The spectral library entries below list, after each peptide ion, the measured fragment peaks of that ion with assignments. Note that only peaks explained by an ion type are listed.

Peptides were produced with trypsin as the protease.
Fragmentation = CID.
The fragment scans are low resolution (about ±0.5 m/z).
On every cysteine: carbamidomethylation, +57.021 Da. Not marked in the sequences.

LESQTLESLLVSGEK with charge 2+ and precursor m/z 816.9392
332.97 (238) y3
420.00 (1000) y4
519.04 (671) y5
520.02 (232) y5 isotope
559.04 (240) b5
632.12 (644) y6
653.97 (327) b6-H2O
672.11 (312) b6
695.59 (339) y13 2+
745.13 (394) y7
746.22 (181) y7 isotope
783.05 (270) b7-H2O
800.99 (497) b7
807.73 (606) precursor-H2O 2+
832.23 (742) y8
833.15 (388) y8 isotope
961.22 (913) y9
962.21 (622) y9 isotope
983.15 (178) b9-H2O
1001.33 (263) b9
1074.26 (523) y10
1075.24 (401) y10 isotope
1175.26 (482) y11
1176.27 (270) y11 isotope
1195.19 (192) b11-H2O
1213.23 (281) b11
1390.38 (353) y13
1391.21 (188) y13 isotope
Estimated confidence: confident

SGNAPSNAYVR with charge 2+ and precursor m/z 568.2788
258.91 (124) b3
274.02 (39) y2
302.08 (129) a4
312.02 (37) b4-H2O
312.99 (111) b4-NH3
330.07 (510) b4
437.08 (76) y3
438.00 (26) y3 isotope
496.22 (98) y9 2+ or b6-H2O
508.06 (48) y4
559.33 (402) precursor-H2O 2+
559.94 (297) precursor-NH3 2+
699.01 (41) b8
709.16 (39) y6
806.14 (1000) y7
807.13 (659) y7 isotope
877.19 (104) y8
878.22 (40) y8 isotope
961.21 (25) b10
Estimated confidence: confident

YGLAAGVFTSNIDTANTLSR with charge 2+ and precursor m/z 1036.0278
476.07 (272) y4 or b5
590.05 (342) y5
604.15 (180) a7
614.22 (174) b7-H2O
632.15 (367) b7
661.10 (239) y6
761.14 (177) b8-H2O
762.09 (414) y7
763.18 (230) y7 isotope
779.16 (181) b8
862.19 (160) b9-H2O
877.13 (510) y8
880.17 (152) b9
990.21 (329) y9
991.26 (180) y9 isotope
1026.94 (252) precursor-H2O 2+
1104.27 (336) y10
1105.22 (205) y10 isotope
1191.21 (441) y11
1194.28 (278) b12
1195.26 (189) b12 isotope
1292.24 (559) y12
1293.27 (530) y12 isotope
1309.19 (180) b13
1310.21 (136) b13 isotope
1439.22 (994) y13
1440.31 (1000) y13 isotope
1481.34 (135) b15
1482.26 (130) b15 isotope
1595.37 (225) y15 or b16
Estimated confidence: confident